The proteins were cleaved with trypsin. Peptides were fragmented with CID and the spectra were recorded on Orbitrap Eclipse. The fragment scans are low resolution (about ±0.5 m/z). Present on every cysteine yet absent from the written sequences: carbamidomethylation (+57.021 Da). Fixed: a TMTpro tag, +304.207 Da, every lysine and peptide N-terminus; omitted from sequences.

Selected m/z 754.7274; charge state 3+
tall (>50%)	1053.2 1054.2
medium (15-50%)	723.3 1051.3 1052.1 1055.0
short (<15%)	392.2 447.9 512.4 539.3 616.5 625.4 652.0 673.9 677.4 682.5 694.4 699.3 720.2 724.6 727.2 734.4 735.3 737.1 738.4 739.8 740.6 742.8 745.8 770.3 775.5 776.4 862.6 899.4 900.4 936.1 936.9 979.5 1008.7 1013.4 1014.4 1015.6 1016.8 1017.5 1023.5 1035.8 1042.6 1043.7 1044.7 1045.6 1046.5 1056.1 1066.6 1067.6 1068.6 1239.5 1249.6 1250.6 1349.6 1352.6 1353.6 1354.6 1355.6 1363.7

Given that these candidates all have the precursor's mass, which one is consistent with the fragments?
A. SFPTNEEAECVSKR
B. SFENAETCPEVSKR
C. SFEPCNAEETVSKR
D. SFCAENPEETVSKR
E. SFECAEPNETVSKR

Option D.

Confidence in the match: 99%
Assigned peaks:
- 694.4: y3
- 1249.6: y8
- 625.4: y8(2+)
- 1363.7: y9
- 682.5: y9(2+)
- 862.6: y12(2+)
- 936.1: y13(2+)
- 392.2: b1
- 539.3: b2
- 699.3: b3
- 770.3: b4
- 899.4: b5
- 1013.4: b6
- 1239.5: b8
- 735.3: b10(2+)
- 1044.7: b13(2+)
- 677.4: y3-17
- 775.5: y4-18
- 900.4: b5 isotope
- 1014.4: b6 isotope
- 1250.6: y8 isotope